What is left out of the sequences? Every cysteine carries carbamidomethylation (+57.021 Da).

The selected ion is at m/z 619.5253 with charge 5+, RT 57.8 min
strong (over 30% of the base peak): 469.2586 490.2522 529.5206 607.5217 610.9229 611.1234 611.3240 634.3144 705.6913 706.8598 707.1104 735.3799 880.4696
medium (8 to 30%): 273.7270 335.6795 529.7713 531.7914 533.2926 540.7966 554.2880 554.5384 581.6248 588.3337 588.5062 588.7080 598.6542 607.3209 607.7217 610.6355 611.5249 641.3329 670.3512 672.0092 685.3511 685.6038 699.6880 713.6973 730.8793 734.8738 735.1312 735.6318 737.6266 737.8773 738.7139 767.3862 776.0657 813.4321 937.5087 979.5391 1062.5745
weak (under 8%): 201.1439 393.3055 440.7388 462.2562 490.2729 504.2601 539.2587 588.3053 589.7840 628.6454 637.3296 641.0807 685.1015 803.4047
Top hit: [+43.0058]-LLSHCLLVTLASHHPADFTPAVHASLDK
ID confidence: long shot
Measured neutral mass: 3092.590 Da
Fragment matches: y6++ at 335.6795, b7++ at 440.7388, y4 at 462.2562, y9++ at 469.2586, y14+++ at 490.2522, b8++ at 490.2729, b9-H2O++ at 531.7914, y5 at 533.2926, b9++ at 540.7966, y16+++ at 581.6248, y27^5 at 588.3053, b10-H2O++ at 588.3337, y27^5 M+1 at 588.5062, y27^5 M+2 at 588.7080, b16+++ at 598.6542, y17+++ at 610.6355, y18+++ at 634.3144, y6 at 670.3512, y19+++ at 672.0092, y20+++ at 705.6913, y14++ at 734.8738, y21+++ at 738.7139, b6 at 767.3862, y15++ at 803.4047, b14++ at 813.4321, b7 at 880.4696, y9 at 937.5087, b8 at 979.5391, b9-H2O at 1062.5745

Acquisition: Species of origin: Mus musculus. Experimental condition: genotype: humanized sickle cell disease (Townes); material: urinary exosomes. Proteolysis was carried out with trypsin. Instrument: LTQ Orbitrap (fragmentation by CID).